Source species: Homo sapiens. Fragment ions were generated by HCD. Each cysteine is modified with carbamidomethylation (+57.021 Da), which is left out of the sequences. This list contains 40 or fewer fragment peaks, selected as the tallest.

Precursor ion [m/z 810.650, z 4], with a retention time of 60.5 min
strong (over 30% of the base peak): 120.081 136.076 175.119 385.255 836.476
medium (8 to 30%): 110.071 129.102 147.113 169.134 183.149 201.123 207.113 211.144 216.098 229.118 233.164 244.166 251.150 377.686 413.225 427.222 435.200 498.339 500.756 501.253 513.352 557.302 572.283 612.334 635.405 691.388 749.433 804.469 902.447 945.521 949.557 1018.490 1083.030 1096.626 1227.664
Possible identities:
* (+42.01)-FIVDPAHETTAELMNTAEMFLSNHIPLR (prob. 90%)
PTMs: acetylation on the N-terminus
Formula: C144H223N37O44S2
Theoretical neutral mass: 3238.5791 Da
From protein: UDP-glucose:glycoprotein glucosyltransferase 1 (UGGT1, Q9NYU2)
Protein positions: 501-528
Organism: Homo sapiens
Observed mass: 3238.571 Da
Fragment matches: imm. H = 110.071 | imm. F = 120.081 | y1 = 175.119 | internal IP-CO = 183.149 | internal LS = 201.123 | internal IP = 211.144 | internal NT = 216.098 | internal HI = 251.150 | y3 = 385.255 | internal PAHE = 435.200 | y4 = 498.339 | y5 = 635.405 | y7 = 836.476 | y8 = 949.557 | y9 = 1096.626 | y10 = 1227.664